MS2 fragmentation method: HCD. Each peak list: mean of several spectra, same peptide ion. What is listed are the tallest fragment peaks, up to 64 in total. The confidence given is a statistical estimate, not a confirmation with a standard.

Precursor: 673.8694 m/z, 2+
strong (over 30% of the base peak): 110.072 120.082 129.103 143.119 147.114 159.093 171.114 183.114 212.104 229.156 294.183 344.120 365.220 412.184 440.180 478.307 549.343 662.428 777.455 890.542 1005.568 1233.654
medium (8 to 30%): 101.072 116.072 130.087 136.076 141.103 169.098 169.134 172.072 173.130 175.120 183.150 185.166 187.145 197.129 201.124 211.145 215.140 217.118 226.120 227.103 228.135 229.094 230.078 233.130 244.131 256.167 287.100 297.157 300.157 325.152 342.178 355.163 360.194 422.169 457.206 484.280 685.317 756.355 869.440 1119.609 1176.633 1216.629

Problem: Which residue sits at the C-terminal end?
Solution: Lysine, symbol K.

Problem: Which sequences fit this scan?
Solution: IGGNDLDIALAFK
Confidence in the match: confident, 99%
Other possibilities: none close

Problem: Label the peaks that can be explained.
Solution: imm(F) 120.082; y1-H2O 129.103; y1-NH3 130.087; a2 143.119; y1 147.114; b2 171.114; GN internal 172.072; b3 228.135; GGN internal 229.094; ND internal 230.078; ALA internal 256.167; GND internal 287.100; y2 294.183; DIA internal 300.157; b4-NH3 325.152; b4 342.178; GGND internal 344.120; y3 365.220; b5-NH3 440.180; b5 457.206; y4 478.307; y5 549.343; y6 662.428; b7 685.317; y7 777.455; b9 869.440; y8 890.542; y9 1005.568; y10 1119.609; y11 1176.633; y12-NH3 1216.629; y12 1233.654

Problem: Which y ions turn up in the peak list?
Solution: y1, y2, y3, y4, y5, y6, y7, y8, y9, y10, y11 and y12.